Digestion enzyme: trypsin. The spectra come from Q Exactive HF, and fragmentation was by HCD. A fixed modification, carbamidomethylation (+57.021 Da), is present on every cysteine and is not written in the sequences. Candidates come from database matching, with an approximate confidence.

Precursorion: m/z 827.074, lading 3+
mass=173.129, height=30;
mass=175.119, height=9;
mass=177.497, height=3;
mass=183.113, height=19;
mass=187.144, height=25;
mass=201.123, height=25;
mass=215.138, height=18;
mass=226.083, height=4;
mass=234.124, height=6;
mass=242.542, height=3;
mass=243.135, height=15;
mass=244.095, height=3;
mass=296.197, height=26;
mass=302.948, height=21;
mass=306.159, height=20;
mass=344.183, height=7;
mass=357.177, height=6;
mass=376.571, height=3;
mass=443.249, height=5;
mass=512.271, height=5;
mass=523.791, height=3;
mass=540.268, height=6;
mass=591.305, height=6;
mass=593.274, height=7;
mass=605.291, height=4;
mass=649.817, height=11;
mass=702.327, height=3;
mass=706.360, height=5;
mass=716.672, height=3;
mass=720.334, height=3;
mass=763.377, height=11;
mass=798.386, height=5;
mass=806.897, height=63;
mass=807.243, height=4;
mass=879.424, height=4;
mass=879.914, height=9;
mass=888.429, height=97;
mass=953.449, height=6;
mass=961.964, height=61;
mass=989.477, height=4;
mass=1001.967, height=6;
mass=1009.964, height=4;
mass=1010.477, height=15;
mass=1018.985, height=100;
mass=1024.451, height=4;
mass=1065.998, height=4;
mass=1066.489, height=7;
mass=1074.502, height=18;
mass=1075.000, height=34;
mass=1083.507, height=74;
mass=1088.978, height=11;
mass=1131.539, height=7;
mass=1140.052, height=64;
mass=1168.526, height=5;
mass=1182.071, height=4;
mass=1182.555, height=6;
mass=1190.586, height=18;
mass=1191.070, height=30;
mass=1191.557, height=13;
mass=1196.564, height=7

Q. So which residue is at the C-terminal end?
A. Residue: arginine (R).

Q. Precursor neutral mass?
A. Subtract 1.00728 from the m/z and multiply the result by 3: 2478.200 Da.

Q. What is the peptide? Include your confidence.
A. VTLENFYSNLIAQHEEREMR
How sure: confident
Alternatives: none found

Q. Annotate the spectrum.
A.
1018.985,y16(2+)
888.429,y14(2+)
1083.507,y17(2+)
1140.052,y18(2+)
806.897,y13(2+)
961.964,y15(2+)
1075.000,y17-NH3(2+)
173.129,a2
296.197,b3-H2O
201.123,b2
187.144,int(TL-CO)
306.159,y2
183.113,b2-H2O
1074.502,y17-H2O(2+)
215.138,int(TL)
1190.586,y19(2+)
243.135,int(LE)
1010.477,y16-NH3(2+)
649.817,y10(2+)
763.377,y12(2+)
175.119,y1
879.914,y14-NH3(2+)
1131.539,y18-NH3(2+)
344.183,int(TLE)
593.274,y9(2+)
357.177,int(LEN)
591.305,y4
540.268,b5-NH3
953.449,y15-NH3(2+)
443.249,b4
1168.526,y9-NH3
706.360,y11(2+)
798.386,y13-NH3(2+)
226.083,int(EN-H2O)
879.424,y14-H2O(2+)
1182.071,y19-NH3(2+)
702.327,y5-H2O
244.095,int(EN)

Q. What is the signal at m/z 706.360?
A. The m/z 706.360 peak is y11(2+), meaning the last 11 residues (LIAQHEEREMR), charge 2+.